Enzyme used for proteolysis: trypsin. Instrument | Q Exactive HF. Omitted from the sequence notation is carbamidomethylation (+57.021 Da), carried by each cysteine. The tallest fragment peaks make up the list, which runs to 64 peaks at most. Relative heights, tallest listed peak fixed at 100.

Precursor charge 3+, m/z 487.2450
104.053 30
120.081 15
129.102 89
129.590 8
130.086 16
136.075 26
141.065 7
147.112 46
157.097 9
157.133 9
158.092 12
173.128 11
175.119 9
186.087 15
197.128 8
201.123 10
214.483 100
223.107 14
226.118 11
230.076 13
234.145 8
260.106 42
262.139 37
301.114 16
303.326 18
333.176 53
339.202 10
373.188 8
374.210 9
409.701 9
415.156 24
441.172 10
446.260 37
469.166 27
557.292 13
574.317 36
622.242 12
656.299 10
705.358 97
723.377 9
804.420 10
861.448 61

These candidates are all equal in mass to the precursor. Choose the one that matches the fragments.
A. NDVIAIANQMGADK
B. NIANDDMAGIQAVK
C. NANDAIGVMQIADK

C - NANDAIGVMQIADK. Matching b and y ions: 4 for A, 1 for B and 11 for C.

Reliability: 0.99
Ion assignments: 104.053 [M immonium], 129.102 [y1-H2O], 130.086 [y1-NH3], 147.112 [y1], 157.097 [internal GV], 158.092 [a2], 186.087 [b2], 230.076 [internal ND], 260.106 [internal MQ], 262.139 [y2], 301.114 [internal AND], 333.176 [y3], 373.188 [internal MQI], 415.156 [b4], 446.260 [y4], 469.166 [b5-NH3], 557.292 [y5-NH3], 574.317 [y5], 656.299 [b7], 705.358 [y6], 804.420 [y7], 861.448 [y8]